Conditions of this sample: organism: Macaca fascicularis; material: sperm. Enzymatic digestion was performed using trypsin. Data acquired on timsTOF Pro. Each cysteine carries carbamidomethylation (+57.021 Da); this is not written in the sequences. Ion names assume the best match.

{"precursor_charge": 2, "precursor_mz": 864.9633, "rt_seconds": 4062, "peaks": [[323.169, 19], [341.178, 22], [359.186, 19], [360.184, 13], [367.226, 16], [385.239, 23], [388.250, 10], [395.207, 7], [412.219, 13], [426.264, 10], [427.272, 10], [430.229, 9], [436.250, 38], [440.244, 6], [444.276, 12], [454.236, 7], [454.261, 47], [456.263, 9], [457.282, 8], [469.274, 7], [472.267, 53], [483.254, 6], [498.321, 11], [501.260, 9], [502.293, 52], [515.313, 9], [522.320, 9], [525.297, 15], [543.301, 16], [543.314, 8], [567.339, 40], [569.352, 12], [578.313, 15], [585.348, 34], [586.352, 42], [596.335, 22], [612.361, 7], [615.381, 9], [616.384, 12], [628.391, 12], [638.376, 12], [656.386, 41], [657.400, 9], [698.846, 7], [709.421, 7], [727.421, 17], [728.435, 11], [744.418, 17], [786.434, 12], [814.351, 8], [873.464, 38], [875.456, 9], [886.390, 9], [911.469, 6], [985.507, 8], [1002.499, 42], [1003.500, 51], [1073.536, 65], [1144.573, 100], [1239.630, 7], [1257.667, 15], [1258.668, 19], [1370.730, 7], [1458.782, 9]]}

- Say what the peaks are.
  y3 +QLK	388.250
y4 +N	502.293
y5 +I	615.381
y6 +E	744.418
y7 +E	873.464
y8 +E	1002.499
y9 +A	1073.536
y10 +A	1144.573
y11 +L	1257.667
y12 +L	1370.730
b4	359.186
b5 +L	472.267
b6 +L	585.348
b7 +A	656.386
b8 +A	727.421
b10 +EE	985.507
y11-H2O	1239.630
b4-H2O	341.178
b5-H2O	454.261
b6-H2O	567.339
b7-H2O	638.376
b8-H2O	709.421
a5	444.276
internal-AISL	385.239
internal-INQL	469.274
y8+i	1003.500
y11+i	1258.668

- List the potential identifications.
  1. SAISLLAAEEEINQLK (very high, 99%)

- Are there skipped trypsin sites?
  Zero missed sites.

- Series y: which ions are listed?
  y3, y4, y5, y6, y7, y8, y9, y10, y11 and y12.

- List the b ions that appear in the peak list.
  b4, b5, b6, b7, b8 and b10.